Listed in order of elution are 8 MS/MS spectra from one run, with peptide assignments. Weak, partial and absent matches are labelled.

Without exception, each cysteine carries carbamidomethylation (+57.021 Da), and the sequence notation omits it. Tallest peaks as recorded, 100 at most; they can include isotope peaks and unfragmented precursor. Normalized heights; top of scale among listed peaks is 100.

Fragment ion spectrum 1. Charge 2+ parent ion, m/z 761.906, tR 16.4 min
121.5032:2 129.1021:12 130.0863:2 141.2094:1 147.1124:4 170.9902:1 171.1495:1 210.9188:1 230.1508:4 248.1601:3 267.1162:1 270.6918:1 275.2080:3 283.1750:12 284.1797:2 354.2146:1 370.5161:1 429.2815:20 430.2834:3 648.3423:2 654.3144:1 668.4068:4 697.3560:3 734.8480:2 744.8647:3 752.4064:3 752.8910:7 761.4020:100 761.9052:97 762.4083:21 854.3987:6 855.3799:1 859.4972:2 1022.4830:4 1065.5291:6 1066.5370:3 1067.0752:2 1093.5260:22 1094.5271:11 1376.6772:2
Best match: RAPEAEAEPAAPGKK as its M+1 isotope (90%)
Explained peaks:
761.4020  precursor++
761.9052  precursor++ isotope
1093.5260  b11
762.4083  precursor++ 2nd isotope
429.2815  y4
129.1021  y1-H2O
283.1750  PGK internal
1094.5271  b11 isotope
752.8910  precursor-NH3++
854.3987  b8
1065.5291  a11
147.1124  y1
1022.4830  b10
668.4068  y7
430.2834  y4 isotope
1066.5370  a11 isotope
275.2080  y2
284.1797  PGK internal isotope
130.0863  y1-NH3
354.2146  APGK internal
654.3144  b6

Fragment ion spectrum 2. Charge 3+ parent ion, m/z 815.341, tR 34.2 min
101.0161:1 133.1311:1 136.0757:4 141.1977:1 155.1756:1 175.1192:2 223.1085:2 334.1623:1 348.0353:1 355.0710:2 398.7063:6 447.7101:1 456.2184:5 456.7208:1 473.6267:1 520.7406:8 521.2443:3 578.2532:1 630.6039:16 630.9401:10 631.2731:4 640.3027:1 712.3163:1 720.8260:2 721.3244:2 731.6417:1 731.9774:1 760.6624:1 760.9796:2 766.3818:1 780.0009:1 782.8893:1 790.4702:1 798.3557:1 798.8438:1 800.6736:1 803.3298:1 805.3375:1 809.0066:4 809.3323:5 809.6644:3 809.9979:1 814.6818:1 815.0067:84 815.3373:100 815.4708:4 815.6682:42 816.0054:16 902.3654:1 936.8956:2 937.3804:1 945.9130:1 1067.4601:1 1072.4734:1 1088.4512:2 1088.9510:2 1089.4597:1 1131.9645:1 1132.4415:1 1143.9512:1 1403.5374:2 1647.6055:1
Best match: YSSTDGGYGDREDEDRYGASSR as its M+1 isotope (90%)
Explained peaks:
815.3373  precursor+++ isotope
815.0067  precursor+++
815.6682  precursor+++ 2nd isotope
816.0054  precursor+++ 3rd isotope
520.7406  y9++
398.7063  y7++
456.2184  y8++
809.0066  precursor-H2O+++
136.0757  immonium Y
521.2443  y9++ isotope
936.8956  y17-NH3++
175.1192  y1
720.8260  y12++
721.3244  y12++ isotope
1403.5374  b13
1088.9510  y20-NH3++ isotope
223.1085  a2
1088.4512  y20-NH3++
1131.9645  y21-NH3++
731.9774  y20+++ isotope
640.3027  y6
731.6417  y20+++
712.3163  y12-NH3++
456.7208  y8++ isotope
1647.6055  b15
902.3654  b16++
578.2532  y10++
447.7101  y8-NH3++
1089.4597  y20-NH3++ 2nd isotope

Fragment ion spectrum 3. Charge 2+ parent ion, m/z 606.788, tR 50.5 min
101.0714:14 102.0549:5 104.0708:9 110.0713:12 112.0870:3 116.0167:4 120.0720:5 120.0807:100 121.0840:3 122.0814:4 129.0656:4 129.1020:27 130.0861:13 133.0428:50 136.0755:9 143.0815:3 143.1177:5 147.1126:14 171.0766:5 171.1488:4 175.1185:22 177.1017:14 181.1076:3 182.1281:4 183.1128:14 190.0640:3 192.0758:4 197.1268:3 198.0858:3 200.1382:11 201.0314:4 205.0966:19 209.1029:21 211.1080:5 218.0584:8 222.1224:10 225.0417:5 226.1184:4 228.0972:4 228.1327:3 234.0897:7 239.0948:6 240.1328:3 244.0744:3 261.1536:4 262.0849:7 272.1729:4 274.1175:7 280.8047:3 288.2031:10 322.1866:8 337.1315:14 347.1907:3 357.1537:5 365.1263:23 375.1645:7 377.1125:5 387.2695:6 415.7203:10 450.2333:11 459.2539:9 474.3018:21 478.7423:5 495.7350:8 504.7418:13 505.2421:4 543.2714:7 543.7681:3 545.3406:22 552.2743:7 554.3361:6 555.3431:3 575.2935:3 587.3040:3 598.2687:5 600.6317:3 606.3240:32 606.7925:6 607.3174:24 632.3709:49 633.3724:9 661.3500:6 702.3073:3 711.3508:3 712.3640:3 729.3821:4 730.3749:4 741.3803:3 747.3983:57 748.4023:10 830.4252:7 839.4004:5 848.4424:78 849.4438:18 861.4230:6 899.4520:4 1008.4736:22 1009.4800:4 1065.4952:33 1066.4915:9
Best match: FGCTDSASVLR (99%)
Termini: one end was not made by the enzyme
Explained peaks:
120.0807  immonium F
848.4424  y8
747.3983  y7
133.0428  immonium C(cam)
632.3709  y6
1065.4952  y10
365.1263  b3
545.3406  y5
175.1185  y1
1008.4736  y9
474.3018  y4
205.0966  b2
849.4438  y8 isotope
177.1017  a2
337.1315  a3
504.7418  y9++
748.4023  y7 isotope
415.7203  y8-H2O++
288.2031  y2
1066.4915  y10 isotope
633.3724  y6 isotope
218.0584  GC internal
495.7350  y9-H2O++
234.0897  CT-CO internal
262.0849  CT internal
387.2695  y3
598.2687  precursor-NH3++
377.1125  CTD internal
1009.4800  y9 isotope
505.2421  y9++ isotope
730.3749  y7-NH3
729.3821  y7-H2O
190.0640  GC-CO internal
244.0744  CT-H2O internal
112.0870  immonium R-NH3
121.0840  immonium F isotope

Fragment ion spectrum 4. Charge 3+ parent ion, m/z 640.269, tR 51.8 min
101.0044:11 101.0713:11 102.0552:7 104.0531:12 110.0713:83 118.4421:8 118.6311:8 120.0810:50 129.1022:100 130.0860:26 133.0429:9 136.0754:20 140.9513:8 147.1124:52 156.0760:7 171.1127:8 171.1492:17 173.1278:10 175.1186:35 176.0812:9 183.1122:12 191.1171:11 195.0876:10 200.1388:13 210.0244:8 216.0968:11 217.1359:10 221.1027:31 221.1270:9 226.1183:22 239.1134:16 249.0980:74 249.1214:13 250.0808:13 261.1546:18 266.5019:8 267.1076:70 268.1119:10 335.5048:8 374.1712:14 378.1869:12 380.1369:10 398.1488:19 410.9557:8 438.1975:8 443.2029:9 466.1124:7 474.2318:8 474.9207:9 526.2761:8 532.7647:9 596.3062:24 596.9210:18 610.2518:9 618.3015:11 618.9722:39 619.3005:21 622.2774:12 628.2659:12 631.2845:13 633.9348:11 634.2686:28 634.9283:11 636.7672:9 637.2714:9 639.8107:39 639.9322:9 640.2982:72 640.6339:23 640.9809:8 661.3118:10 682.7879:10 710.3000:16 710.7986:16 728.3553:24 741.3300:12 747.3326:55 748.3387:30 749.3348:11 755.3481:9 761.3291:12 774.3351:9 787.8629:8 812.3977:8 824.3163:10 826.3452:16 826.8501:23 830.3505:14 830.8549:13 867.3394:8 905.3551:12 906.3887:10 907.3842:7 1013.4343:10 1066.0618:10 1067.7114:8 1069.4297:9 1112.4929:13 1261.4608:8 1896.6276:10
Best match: EHMTFCVEHPEEMNK as its M+1 isotope (99%)
Explained peaks:
129.1022  y1-H2O
110.0713  immonium H
249.0980  b2-H2O
267.1076  b2
747.3326  y6
147.1124  y1
120.0810  immonium F
748.3387  y6 isotope
634.2686  precursor-NH3+++
130.0860  y1-NH3
826.8501  y13++ isotope
398.1488  b3
596.9210  y14+++
261.1546  y2
710.7986  y11++ isotope
239.1134  a2
826.3452  y13++
710.3000  y11++
374.1712  y6++
249.1214  TF internal
1112.4929  y9
628.2659  y10-NH3++
104.0531  immonium M
905.3551  b7
633.9348  precursor-H2O+++
380.1369  b3-H2O
268.1119  b2 isotope
1013.4343  y8
133.0429  immonium C(cam)
639.9322  precursor+++
221.1270  TF-CO internal
637.2714  y10++ isotope
636.7672  y10++
102.0552  a1

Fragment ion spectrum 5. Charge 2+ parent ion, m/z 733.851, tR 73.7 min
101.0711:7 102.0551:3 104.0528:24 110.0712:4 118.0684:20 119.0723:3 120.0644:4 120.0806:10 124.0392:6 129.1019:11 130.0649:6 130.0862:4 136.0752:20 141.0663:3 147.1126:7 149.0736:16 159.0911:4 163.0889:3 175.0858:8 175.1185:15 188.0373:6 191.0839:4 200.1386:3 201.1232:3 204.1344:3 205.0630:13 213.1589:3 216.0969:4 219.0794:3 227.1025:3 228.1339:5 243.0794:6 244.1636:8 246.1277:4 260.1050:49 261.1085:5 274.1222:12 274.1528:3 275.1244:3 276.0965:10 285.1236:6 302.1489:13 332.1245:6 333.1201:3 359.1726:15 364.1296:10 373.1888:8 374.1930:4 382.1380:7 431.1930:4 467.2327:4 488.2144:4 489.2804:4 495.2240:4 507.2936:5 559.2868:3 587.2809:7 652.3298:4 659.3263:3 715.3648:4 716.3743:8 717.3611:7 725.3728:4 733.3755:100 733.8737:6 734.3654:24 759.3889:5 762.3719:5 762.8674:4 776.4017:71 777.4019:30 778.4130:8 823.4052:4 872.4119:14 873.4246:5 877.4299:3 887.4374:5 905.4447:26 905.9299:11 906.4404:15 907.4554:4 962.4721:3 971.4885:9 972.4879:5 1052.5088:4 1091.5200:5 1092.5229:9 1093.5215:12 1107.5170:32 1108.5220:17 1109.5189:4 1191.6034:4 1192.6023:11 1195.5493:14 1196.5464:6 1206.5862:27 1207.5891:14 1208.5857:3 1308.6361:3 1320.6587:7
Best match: MSYLVGYGTSYPK as its M+1 isotope (70%); other (30%)
Explained peaks:
104.0528  immonium M
136.0752  immonium Y
872.4119  y8
129.1019  y1-H2O
364.1296  b3-H2O
971.4885  y9
244.1636  y2
382.1380  b3
147.1126  y1
972.4879  y9 isotope
495.2240  b4
130.0862  y1-NH3
467.2327  a4
191.0839  a2
652.3298  y6
659.3263  y12-NH3++
219.0794  b2

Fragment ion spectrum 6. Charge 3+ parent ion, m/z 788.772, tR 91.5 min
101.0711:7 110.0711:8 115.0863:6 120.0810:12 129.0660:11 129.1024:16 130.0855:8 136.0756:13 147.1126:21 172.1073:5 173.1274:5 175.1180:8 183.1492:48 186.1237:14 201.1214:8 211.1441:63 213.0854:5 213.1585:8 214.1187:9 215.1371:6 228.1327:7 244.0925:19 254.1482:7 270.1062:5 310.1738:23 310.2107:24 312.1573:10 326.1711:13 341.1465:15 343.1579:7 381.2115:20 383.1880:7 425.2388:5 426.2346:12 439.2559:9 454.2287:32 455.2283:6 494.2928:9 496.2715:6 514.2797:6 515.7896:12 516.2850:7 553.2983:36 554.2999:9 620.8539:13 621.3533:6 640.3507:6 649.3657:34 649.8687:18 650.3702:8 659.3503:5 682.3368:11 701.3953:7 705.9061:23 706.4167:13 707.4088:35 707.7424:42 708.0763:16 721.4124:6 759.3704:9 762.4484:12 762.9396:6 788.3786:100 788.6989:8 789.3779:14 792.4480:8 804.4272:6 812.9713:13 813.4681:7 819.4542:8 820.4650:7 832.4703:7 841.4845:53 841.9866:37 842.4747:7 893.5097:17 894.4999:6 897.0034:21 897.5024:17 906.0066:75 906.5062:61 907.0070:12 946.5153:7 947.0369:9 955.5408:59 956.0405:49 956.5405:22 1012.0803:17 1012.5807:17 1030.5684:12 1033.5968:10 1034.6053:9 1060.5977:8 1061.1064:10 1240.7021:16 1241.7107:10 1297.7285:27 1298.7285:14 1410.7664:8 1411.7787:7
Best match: AGDPLVEGTLLGPLHTAAGVIAYK as its M+1 isotope (99%)
Explained peaks:
906.0066  y18++
211.1441  PL internal
906.5062  y18++ isotope
955.5408  y19++
841.4845  y17++
956.0405  y19++ isotope
183.1492  PL-CO internal
707.7424  y21+++ isotope
841.9866  y17++ isotope
553.2983  b6
707.4088  y21+++
649.3657  y13++
454.2287  b5
1297.7285  y13
310.2107  PLV internal
705.9061  y14++
310.1738  y2
956.5405  y19++ 2nd isotope
147.1126  y1
897.0034  y18-H2O++
381.2115  y3
244.0925  b3
649.8687  y13++ isotope
893.5097  y9
1012.5807  y20++ isotope
897.5024  y18-H2O++ isotope
1012.0803  y20++
1240.7021  y12
708.0763  y21+++ 2nd isotope
129.1024  y1-H2O
341.1465  b4
1298.7285  y13 isotope
136.0756  immonium Y
812.9713  y16++
326.1711  DPL internal
620.8539  y12++
762.4484  y15++
907.0070  y18++ 2nd isotope
426.2346  a5
1030.5684  y10
515.7896  y10++
129.0660  b2
682.3368  b7
1241.7107  y12 isotope
1061.1064  y21++ isotope
554.2999  b6 isotope
439.2559  PLVE internal
947.0369  y19-NH3++
494.2928  y4
110.0711  immonium H
792.4480  y8
130.0855  y1-NH3
213.1585  LV internal
1060.5977  y21++
650.3702  y13++ 2nd isotope
832.4703  y17-H2O++
228.1327  AGV internal
813.4681  y16++ isotope
101.0711  a2
721.4124  y7
455.2283  b5 isotope
621.3533  y12++ isotope
215.1371  TL internal
640.3507  y13-H2O++
270.1062  GDP internal
213.0854  DP internal
425.2388  DPLV internal

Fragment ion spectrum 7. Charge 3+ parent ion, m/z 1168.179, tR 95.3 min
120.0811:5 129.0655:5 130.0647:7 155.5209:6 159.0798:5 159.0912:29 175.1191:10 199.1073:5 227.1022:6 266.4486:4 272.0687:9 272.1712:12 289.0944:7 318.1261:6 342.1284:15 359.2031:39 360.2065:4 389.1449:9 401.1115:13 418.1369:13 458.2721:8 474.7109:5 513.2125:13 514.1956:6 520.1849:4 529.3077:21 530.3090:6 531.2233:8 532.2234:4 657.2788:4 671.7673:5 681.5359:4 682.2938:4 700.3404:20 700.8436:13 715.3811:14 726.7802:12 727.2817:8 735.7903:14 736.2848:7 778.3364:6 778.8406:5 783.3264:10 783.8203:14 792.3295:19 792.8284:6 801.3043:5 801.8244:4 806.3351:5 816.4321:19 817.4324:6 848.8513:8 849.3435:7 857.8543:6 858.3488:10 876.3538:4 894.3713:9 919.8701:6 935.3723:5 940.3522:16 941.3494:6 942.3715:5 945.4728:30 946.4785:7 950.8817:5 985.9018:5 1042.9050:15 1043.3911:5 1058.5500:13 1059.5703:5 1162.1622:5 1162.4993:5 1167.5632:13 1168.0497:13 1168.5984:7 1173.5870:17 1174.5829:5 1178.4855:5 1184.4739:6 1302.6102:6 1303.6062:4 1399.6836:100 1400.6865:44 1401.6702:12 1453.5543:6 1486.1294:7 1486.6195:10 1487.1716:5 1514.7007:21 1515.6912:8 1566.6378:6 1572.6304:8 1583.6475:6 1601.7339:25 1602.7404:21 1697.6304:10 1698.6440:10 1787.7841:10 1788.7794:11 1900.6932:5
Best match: QCEIPHEGPFCDLMWSDPEDIETWAVSPR as its M+1 isotope (99%)
Explained peaks:
1399.6836  y12
1400.6865  y12 isotope
359.2031  y3
945.4728  y8
159.0912  immonium W
1601.7339  y14
529.3077  y5
1602.7404  y14 isotope
1514.7007  y13
700.3404  y12++
816.4321  y7
792.3295  b13++
1173.5870  y10
342.1284  DPE internal
1042.9050  b17-H2O++
735.7903  b12++
783.8203  b13-NH3++
715.3811  y6
700.8436  y12++ isotope
1058.5500  y9
418.1369  b3
401.1115  b3-NH3
513.2125  b4-H2O
272.1712  y2
726.7802  b12-H2O++
1788.7794  y15 isotope
175.1191  y1
858.3488  b14++ isotope
783.3264  b13-H2O++
1486.6195  y25++ isotope
1787.7841  y15
272.0687  b2-NH3
894.3713  b7
389.1449  CDL internal
531.2233  b4
1515.6912  y13 isotope
848.8513  b14-H2O++
727.2817  b12-H2O++ isotope
458.2721  y4
289.0944  b2
946.4785  y8 isotope
1486.1294  y25++
857.8543  b14++
1583.6475  b13
817.4324  y7 isotope
530.3090  y5 isotope
1566.6378  b13-NH3
1453.5543  b12-NH3
1302.6102  y11
318.1261  MW internal
514.1956  b4-NH3
227.1022  PE internal
792.8284  b13++ isotope
120.0811  immonium F
1178.4855  b10-NH3
985.9018  b16-NH3++
1043.3911  b17-NH3++
199.1073  PE-CO internal
1174.5829  y10 isotope
1162.4993  precursor-NH3+++ isotope
942.3715  b15-NH3++
1162.1622  precursor-NH3+++
950.8817  b15++
520.1849  PFCD internal
1303.6062  y11 isotope
876.3538  b7-H2O
360.2065  y3 isotope
532.2234  b4 isotope

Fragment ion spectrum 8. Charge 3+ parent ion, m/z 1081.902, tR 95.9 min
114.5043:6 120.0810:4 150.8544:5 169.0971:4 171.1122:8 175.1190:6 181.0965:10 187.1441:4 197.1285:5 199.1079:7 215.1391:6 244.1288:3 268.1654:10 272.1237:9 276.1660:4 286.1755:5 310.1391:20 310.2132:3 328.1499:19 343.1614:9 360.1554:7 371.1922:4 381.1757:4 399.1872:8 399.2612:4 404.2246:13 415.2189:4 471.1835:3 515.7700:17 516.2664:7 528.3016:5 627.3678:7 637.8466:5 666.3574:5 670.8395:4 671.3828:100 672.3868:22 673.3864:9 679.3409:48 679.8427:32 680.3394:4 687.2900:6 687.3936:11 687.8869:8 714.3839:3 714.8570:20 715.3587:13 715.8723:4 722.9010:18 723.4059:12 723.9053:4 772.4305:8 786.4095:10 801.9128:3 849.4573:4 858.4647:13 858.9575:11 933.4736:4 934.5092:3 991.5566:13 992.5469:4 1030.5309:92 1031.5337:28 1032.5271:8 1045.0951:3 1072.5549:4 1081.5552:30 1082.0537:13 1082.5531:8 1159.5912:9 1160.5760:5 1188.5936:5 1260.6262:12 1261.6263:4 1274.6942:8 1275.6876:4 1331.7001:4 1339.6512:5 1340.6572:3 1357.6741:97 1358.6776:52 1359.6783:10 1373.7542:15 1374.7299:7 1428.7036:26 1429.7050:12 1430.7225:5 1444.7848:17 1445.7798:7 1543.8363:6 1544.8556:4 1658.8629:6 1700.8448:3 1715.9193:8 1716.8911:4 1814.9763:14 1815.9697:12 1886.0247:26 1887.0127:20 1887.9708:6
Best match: ITALEVLNHPWVAVDGVAPTEPFDPAVQTR as its M+1 isotope (99%)
Explained peaks:
671.3828  y6
1357.6741  y12
1030.5309  y9
1358.6776  y12 isotope
679.3409  y12++
679.8427  y12++ isotope
1031.5337  y9 isotope
1886.0247  b18
1428.7036  y13
672.3868  y6 isotope
714.8570  y13++
310.1391  PTE-H2O internal
1887.0127  b18 isotope
328.1499  PTE internal
722.9010  b13++
1444.7848  b13
515.7700  y9++
1373.7542  b12
1814.9763  b17
991.5566  b9
404.2246  y3
715.3587  y13++ isotope
858.4647  b16++
1260.6262  y11
1429.7050  y13 isotope
1815.9697  b17 isotope
723.4059  b13++ isotope
1359.6783  y12 2nd isotope
181.0965  PT-H2O internal
268.1654  b3-H2O
786.4095  y7
343.1614  AVDG internal
272.1237  VDG internal
673.3864  y6 2nd isotope
171.1122  VA internal
1274.6942  b11
772.4305  b14++
1715.9193  b16
399.1872  APTE internal
199.1079  PT internal
1445.7798  b13 isotope
360.1554  PFD internal
627.3678  b6
175.1190  y1
215.1391  b2
197.1285  b2-H2O
528.3016  b5
1339.6512  y12-H2O
286.1755  b3
637.8466  b11++
415.2189  TALE internal
723.9053  b13++ 2nd isotope
371.1922  VDGV internal
187.1441  a2
276.1660  y2
849.4573  b16-H2O++
120.0810  immonium F
1261.6263  y11 isotope
169.0971  AP internal
680.3394  y12++ 2nd isotope
1275.6876  b11 isotope
933.4736  y8
399.2612  b4
1340.6572  y12-H2O isotope
934.5092  b18-H2O++
714.3839  b13-NH3++

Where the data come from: Taxon: Marchantia polymorpha. Recorded for this sample: run type: fraction series; material: thallus with rhizoids; pooled conditions: Tak-1, Tak-2, Mpfer-1, Mpmri-1; extract: strong cation exchange fractionation; fraction: SCX fraction 8. The enzyme used for digestion was trypsin. MS instrument: Q Exactive Plus | fragmentation: HCD.